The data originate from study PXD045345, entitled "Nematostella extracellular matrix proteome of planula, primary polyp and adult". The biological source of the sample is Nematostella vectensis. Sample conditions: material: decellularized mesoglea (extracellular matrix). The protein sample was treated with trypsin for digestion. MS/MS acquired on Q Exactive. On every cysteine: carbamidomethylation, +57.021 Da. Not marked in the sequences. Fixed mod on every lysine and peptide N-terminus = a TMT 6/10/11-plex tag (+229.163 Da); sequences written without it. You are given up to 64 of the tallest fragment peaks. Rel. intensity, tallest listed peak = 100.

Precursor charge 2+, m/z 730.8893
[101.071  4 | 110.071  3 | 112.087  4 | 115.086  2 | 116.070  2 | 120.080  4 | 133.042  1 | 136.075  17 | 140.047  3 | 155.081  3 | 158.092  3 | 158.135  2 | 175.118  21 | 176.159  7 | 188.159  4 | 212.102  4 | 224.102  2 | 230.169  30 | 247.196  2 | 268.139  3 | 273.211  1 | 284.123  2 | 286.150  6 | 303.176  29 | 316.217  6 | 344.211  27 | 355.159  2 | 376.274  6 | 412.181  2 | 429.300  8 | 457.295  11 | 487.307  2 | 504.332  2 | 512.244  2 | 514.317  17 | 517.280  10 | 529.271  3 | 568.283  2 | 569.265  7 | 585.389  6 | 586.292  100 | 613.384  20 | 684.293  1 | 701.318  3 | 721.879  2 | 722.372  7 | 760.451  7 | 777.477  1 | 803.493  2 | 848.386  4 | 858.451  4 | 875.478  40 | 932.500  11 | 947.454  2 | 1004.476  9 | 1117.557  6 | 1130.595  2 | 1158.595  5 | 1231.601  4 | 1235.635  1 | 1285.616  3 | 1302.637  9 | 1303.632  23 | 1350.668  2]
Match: NLGVFDGPEQR
Chance of being right: 99%
Elemental formula: C61[13C]4H102N17[15N]O20 | Explained intensity: 78% | Protein match: Electron transfer flavoprotein-ubiquinone oxidoreductase (NEMVEDRAFT_v1g228390, A7RNA5) | Location: 539-549 | Protein's organism: Nematostella vectensis | Order not shown by the fragments: P8-E9
Ion assignments: [(101.071, "imm(Q)"), (112.087, "imm(R-NH3)"), (120.080, "imm(F)"), (155.081, "internal GP"), (158.092, "y1-NH3"), (175.118, "y1"), (230.169, "cleaved tag"), (284.123, "internal GPE"), (286.150, "y2-NH3"), (303.176, "y2"), (316.217, "a1"), (344.211, "b1"), (355.159, "internal PEQ"), (412.181, "internal GPEQ"), (429.300, "a2"), (457.295, "b2"), (512.244, "y4-NH3"), (514.317, "b3"), (529.271, "y4"), (568.283, "y5-H2O"), (569.265, "y5-NH3"), (585.389, "a4"), (586.292, "y5"), (613.384, "b4"), (684.293, "y6-NH3"), (701.318, "y6"), (721.879, "parent-H2O²⁺"), (722.372, "parent-NH3²⁺"), (760.451, "b5"), (848.386, "y7"), (858.451, "b6-NH3"), (875.478, "b6"), (932.500, "b7"), (947.454, "y8"), (1004.476, "y9"), (1117.557, "y10"), (1130.595, "a9"), (1158.595, "b9")]